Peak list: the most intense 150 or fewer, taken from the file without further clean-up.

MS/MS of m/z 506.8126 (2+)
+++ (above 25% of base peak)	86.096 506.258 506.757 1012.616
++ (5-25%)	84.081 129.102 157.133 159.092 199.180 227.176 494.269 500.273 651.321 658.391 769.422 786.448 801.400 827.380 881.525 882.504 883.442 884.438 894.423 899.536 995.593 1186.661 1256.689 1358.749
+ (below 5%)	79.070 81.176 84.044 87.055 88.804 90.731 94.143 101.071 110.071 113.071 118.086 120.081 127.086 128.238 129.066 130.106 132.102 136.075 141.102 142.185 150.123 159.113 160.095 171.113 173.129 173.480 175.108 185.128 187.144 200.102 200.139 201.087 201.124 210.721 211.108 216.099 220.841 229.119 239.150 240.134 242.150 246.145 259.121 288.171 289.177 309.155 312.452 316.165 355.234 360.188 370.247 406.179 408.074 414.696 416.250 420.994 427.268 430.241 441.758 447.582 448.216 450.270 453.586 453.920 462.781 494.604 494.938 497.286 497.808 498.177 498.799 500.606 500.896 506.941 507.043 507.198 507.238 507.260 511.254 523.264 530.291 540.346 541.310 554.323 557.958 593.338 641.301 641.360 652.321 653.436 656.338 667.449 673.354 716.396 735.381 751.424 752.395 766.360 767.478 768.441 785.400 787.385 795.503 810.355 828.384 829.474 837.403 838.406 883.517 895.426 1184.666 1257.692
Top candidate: ILQKGLNNL - 0.99
Matched intensity: 44% | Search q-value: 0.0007 | Taxon: Homo sapiens | Observed mass: 1011.611 Da
Fragment annotation: 132.102 y1; 246.145 y2; 360.188 y3; 530.291 y5; 658.391 y6; 786.448 y7; 899.536 y8; 450.270 y8++; 227.176 b2; 355.234 b3; 540.346 b5; 653.436 b6; 767.478 b7; 881.525 b8; 229.119 y2-NH3; 641.360 y6-NH3; 769.422 y7-NH3; 882.504 y8-NH3; 441.758 y8-NH3++; 199.180 a2; 497.808 precursor-H2O++; 1012.616 precursor; 370.247 LQK internal; 427.268 LQKG internal; 84.044 Q-NH3 immonium; 84.081 K-NH3 immonium; 86.096 L/I immonium; 87.055 N immonium; 101.071 Q immonium

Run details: Organism of origin: Homo sapiens. Recorded for this sample: run type: fraction series; strain: SK-N-MC expressing HLA-A*02:01; material: cells; health: Ewing sarcoma; treatment: untreated; extract: HLA class I peptides (bb7.2 immunoprecipitation); fraction: 8. Data were acquired on peptides that had not been treated with a protease. MS used: Orbitrap Fusion.